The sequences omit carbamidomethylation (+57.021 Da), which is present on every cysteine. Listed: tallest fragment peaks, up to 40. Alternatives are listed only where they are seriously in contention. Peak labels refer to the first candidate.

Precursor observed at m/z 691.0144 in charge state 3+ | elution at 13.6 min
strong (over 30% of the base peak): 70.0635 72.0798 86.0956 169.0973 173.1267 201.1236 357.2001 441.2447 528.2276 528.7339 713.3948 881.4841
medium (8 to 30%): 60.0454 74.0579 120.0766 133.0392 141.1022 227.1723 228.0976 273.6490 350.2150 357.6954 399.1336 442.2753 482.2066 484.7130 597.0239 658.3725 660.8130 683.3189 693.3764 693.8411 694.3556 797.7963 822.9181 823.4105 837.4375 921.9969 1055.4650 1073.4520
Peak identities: y4 at 442.28, y7 +PSS at 713.39, y7^2+ at 357.20, y9 +PA at 881.48, y9^2+ at 441.24, b2 +LL at 227.17, b10-18 at 1073.45, int PA-28 at 141.10, int PA at 169.10, immonium S at 60.05, immonium P at 70.06, immonium V at 72.08, immonium L/I at 86.10
Proposed peptide: LLEDDSETTSVPAPSSAPVR - 0.60

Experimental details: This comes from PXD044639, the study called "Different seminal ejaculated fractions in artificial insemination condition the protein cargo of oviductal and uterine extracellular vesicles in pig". The sample was taken from Sus scrofa domesticus. Oviductal flushing EVs isolated by serial ultracentrifugation; in-solution trypsin digestion with ProteaseMax, DTT/IAA; AdvanceBio Peptide Mapping C18 column, 0–40% acetonitrile gradient; Agilent 6550 Q-TOF, positive ESI, auto MS/MS. Recorded for this sample: strain: Large White x Landrace crossbred sows; time: day 6 after onset of estrus or insemination; method: Agilent 6550 Q-TOF, reversed-phase C18, positive ESI, auto MS/MS. Proteins were cut into peptides with trypsin. Frag. method: CID.